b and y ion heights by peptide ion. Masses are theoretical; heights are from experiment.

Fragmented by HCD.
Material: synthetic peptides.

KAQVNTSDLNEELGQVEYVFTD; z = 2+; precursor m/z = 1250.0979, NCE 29
mz 863.934 intens 100 b16++
mz 928.455 intens 74 b17++
mz 814.400 intens 72 b15++
mz 1009.987 intens 65 b18++
mz 382.161 intens 55 y3
mz 665.318 intens 44 b12++
mz 1329.628 intens 40 b12
mz 235.092 intens 37 y2
mz 957.500 intens 36 b9
mz 427.266 intens 35 b4
mz 1200.585 intens 33 b11
mz 1442.712 intens 33 b13
mz 1071.543 intens 29 b10
mz 844.416 intens 28 b8
mz 750.370 intens 25 b14++
mz 721.860 intens 23 b13++
mz 642.357 intens 17 b6
mz 1059.521 intens 17 b19++
mz 729.389 intens 16 b7
mz 644.293 intens 15 y5
mz 328.198 intens 13 b3
mz 541.309 intens 11 b5
mz 600.796 intens 11 b11++
mz 773.335 intens 10 y6
mz 1183.579 intens 10 b21++
mz 1499.734 intens 10 b14

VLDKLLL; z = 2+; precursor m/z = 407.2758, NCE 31
mz 601.392 intens 100 y5
mz 132.102 intens 69 y1
mz 213.160 intens 49 b2
mz 569.366 intens 49 b5
mz 714.476 intens 49 y6
mz 486.365 intens 31 y4
mz 245.186 intens 23 y2
mz 456.282 intens 17 b4
mz 682.450 intens 14 b6
mz 328.187 intens 9 b3
mz 358.270 intens 9 y3

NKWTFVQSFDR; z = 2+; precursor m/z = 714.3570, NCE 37
mz 999.489 intens 100 y8
mz 1185.569 intens 82 y9
mz 175.119 intens 62 y1
mz 898.442 intens 40 y7
mz 243.145 intens 31 b2
mz 751.373 intens 26 y6
mz 429.224 intens 22 b3
mz 652.305 intens 15 y5
mz 524.246 intens 12 y4
mz 437.214 intens 6 y3
mz 530.272 intens 6 b4
mz 290.146 intens 5 y2
mz 776.409 intens 3 b6